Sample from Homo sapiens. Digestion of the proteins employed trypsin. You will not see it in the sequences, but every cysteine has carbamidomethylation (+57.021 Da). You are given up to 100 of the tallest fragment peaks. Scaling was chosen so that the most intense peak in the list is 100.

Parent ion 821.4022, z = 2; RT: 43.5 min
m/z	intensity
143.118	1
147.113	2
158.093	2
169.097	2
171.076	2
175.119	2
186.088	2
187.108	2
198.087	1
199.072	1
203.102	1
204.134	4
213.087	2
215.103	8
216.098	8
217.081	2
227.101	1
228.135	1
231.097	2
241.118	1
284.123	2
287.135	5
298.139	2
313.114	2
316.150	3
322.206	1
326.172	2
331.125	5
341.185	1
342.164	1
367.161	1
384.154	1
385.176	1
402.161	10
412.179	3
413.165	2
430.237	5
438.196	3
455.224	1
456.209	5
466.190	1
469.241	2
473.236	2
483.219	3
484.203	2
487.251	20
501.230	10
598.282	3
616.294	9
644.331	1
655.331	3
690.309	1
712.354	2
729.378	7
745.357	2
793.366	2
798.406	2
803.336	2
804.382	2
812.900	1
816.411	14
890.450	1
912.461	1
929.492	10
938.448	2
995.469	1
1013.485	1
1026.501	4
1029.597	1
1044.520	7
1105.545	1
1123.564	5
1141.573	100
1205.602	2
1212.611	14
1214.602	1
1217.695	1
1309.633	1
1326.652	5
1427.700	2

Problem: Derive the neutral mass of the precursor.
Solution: In daltons, 1640.790, from (m/z − 1.00728) × 2.

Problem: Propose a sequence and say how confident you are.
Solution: {"VDTNAPDLSLEGPEGK": "high"}

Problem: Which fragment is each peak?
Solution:
147.113  y(1)
204.134  y(2)
487.251  y(5)
616.294  y(6)
729.378  y(7)
816.411  y(8)
929.492  y(9)
1044.520  y(10)
1141.573  y(11)
1212.611  y(12)
1326.652  y(13)
1427.700  y(14)
215.103  b(2)
316.150  b(3)
501.230  b(5)
598.282  b(6)
1026.501  b(10)
1309.633  b(13)
469.241  y(5)-H2O
712.354  y(7)-NH3
798.406  y(8)-H2O
912.461  y(9)-NH3
1123.564  y(11)-H2O
298.139  b(3)-H2O
412.179  b(4)-H2O
413.165  b(4)-NH3
483.219  b(5)-H2O
484.203  b(5)-NH3
187.108  a(2)
473.236  a(5)
158.093  NA-CO internal
169.097  AP internal
186.088  NA internal
198.087  TN-H2O internal
199.072  DT-H2O internal
213.087  PD internal
216.098  TN internal
217.081  DT internal
227.101  PE internal
284.123  APD internal
287.135  TNA internal
313.114  DTN-H2O internal
326.172  PDL internal
331.125  DTN internal
402.161  DTNA internal
655.331  PDLSLE internal

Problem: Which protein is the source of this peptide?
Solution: Neuroblast differentiation-associated protein AHNAK (AHNAK, Q09666), residues 1034 to 1049.

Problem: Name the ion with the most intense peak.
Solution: The signal at m/z 1141.573 corresponds to y(11), namely the last 11 residues (PDLSLEGPEGK), charge 1+.

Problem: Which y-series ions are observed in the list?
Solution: y1, y2, y5, y6, y7, y8, y9, y10, y11, y12, y13 and y14.

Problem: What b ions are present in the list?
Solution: b2, b3, b5, b6, b10 and b13.